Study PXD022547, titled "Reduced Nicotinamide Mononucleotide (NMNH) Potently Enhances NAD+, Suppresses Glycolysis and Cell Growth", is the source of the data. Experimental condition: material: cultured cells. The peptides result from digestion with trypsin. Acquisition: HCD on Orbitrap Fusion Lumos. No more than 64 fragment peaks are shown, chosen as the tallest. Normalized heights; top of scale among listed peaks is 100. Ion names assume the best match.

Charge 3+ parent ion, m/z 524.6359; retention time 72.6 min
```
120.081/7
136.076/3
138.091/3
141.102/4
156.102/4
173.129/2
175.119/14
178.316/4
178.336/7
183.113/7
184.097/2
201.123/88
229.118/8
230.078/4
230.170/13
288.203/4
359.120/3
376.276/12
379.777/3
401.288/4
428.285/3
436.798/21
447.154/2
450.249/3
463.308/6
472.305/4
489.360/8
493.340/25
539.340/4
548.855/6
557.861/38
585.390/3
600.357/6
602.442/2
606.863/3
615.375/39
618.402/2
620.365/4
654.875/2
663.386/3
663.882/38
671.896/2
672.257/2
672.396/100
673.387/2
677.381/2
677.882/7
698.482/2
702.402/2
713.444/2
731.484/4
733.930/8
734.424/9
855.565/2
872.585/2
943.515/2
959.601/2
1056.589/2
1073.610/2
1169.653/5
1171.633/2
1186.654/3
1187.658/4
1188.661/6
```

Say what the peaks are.
672.396 → y9²⁺
201.123 → a2
615.375 → y8²⁺
557.861 → y7²⁺
663.882 → y9-NH3²⁺
493.340 → y6²⁺
436.798 → y5²⁺
175.119 → y1
230.170 → tag ion
229.118 → b2
548.855 → y7-H2O²⁺
230.078 → int ND
472.305 → int NK(tmt)
401.288 → y3
288.203 → y2
379.777 → y4²⁺
359.120 → int NDE
428.285 → y5-NH3²⁺
606.863 → y8-NH3²⁺
663.386 → y9-H2O²⁺
585.390 → int INK(tmt)
855.565 → y5-NH3
872.585 → y5
698.482 → int INK(tmt)L

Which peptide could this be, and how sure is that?
#1 DLNDEINK(tmt)LLR (confidence 99%)

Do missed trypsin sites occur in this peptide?
The sequence shows 1: after K8.